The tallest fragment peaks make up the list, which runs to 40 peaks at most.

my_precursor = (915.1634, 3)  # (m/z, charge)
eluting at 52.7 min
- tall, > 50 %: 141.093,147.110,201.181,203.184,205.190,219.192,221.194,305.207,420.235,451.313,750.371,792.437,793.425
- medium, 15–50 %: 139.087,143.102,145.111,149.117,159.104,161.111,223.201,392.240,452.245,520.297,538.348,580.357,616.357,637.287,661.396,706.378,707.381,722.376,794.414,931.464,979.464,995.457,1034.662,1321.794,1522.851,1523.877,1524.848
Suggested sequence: (+304.21)-M(+15.99)LDAEDIVNTPK(+304.21)PDEK(+304.21)
Estimated probability: 90%
Chemical formula: C98[13C]21H199N28[15N]3O39S
Monoisotopic mass: 2742.4878 Da
Precursor error: -7.1 ppm
Explained intensity: 22%
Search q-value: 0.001
Residues whose order the peaks leave open: L2-D6, I7-T10, P11-K12, P13-D14
Ion assignments: 792.437 (y4) | 451.313 (y1) | 995.457 (b6) | 931.464 (b6-CH4SO) | 580.357 (y2) | 452.245 (b1) | 661.396 (y6++) | 616.357 (b3-CH4SO) | 1321.794 (y6)

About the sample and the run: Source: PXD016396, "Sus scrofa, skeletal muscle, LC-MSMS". Material from Sus scrofa domesticus was analysed. Muscle lysed in SDS/urea buffer with PMSF, reduced with TCEP, alkylated with iodoacetamide, trypsin digested, iTRAQ 8-plex labelled, pooled and fractionated; nano-LC-MS/MS on an Orbitrap instrument. Recorded for this sample: run type: fraction series; strain: Duroc x Landrace x Large White crossbred; material: longissimus dorsi skeletal muscle; multiplexed diets: control (1.31% lysine), lysine deficiency (0.83% lysine), lysine rescue, pooled reference; fraction: 8. The proteins had been digested by trypsin. The measurements used Orbitrap Fusion as the mass spectrometer and HCD for fragmentation.